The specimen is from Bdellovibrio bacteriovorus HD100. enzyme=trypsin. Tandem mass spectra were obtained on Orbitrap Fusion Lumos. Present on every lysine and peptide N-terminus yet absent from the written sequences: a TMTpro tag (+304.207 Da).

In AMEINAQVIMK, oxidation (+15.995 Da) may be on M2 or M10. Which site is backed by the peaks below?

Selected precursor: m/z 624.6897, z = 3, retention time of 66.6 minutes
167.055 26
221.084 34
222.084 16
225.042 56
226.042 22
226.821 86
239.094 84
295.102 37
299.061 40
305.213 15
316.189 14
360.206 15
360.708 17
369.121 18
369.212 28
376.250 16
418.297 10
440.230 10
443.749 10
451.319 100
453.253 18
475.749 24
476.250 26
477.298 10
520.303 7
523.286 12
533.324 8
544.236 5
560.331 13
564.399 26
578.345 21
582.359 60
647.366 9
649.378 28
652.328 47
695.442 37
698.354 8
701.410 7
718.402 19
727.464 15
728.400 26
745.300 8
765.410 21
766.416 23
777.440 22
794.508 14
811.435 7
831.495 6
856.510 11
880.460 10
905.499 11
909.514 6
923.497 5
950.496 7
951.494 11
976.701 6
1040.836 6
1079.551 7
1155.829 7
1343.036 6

Judged by y2 at 582.359, b3 at 652.328 and y3 at 695.442, the fit is to M2 and not to M10. Site assignment: M2 (AM(ox)EINAQVIMK).

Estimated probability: 0.99
Identified fragments: 451.319: y1; 582.359: y2; 695.442: y3; 794.508: y4; 376.250: b1; 523.286: b2; 652.328: b3; 765.410: b4; 950.496: b6; 701.410: b4-CH4SO; 305.213: intact tag
Probable second peptide in the scan: TATAQQLEYLK (3+), giving 477.298: b2; 564.399: y2; 578.345: b3; 649.378: b4; 727.464: y3; 777.440: b5; 856.510: y4; 905.499: b6